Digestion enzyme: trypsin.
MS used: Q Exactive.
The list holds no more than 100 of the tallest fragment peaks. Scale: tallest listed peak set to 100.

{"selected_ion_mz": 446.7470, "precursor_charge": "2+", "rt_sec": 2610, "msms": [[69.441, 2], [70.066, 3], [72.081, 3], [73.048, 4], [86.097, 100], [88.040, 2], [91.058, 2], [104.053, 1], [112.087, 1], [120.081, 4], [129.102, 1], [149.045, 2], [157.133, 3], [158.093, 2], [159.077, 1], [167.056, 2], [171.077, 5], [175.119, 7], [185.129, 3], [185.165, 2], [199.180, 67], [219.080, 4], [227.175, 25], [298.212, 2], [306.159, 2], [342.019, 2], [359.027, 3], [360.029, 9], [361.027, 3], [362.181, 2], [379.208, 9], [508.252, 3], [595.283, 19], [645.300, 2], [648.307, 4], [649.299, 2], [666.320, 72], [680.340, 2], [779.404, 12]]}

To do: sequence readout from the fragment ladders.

Precursor neutral mass is 891.479 Da (m/z 446.7470, charge state 2+).

Start at 19.018 (water plus a proton) and follow the y series from the C-terminus:
y1 175.119: +156.101 = R
y3 379.208: +204.089 = tentatively F + G, order unknown
y4 508.252: +129.044 = E
y5 595.283: +87.031 = S
y6 666.320: +71.037 = A
y7 779.404: +113.084 = L/I
From the last y ion up to MH+: 113.08 = L/I

From a start of one proton (1.007), the b ions read from the N-terminal end:
b2 227.175: +226.168 = a mass that would fit L/I + L/I
b3 298.212: +71.037 = A

Sequence with mass gaps: LLASE(204.089 Da)R. L = Leu or Ile.

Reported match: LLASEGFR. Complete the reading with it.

Gap 204.089 -> GF (204.090)
Its calculated mass is 891.481 Da, and the precursor gives 891.479.

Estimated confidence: 0.99
Matched peaks: immonium L/I = 86.097, immonium R-NH3 = 112.087, immonium F = 120.081, internal-LA-CO = 157.133, y1-NH3 = 158.093, internal-AS = 159.077, y1 = 175.119, internal-LA = 185.129, a2 = 199.180, b2 = 227.175, b3 = 298.212, y3-NH3 = 362.181, y3 = 379.208, y4 = 508.252, y5 = 595.283, y6-H2O = 648.307, y6-NH3 = 649.299, y6 = 666.320, y7 = 779.404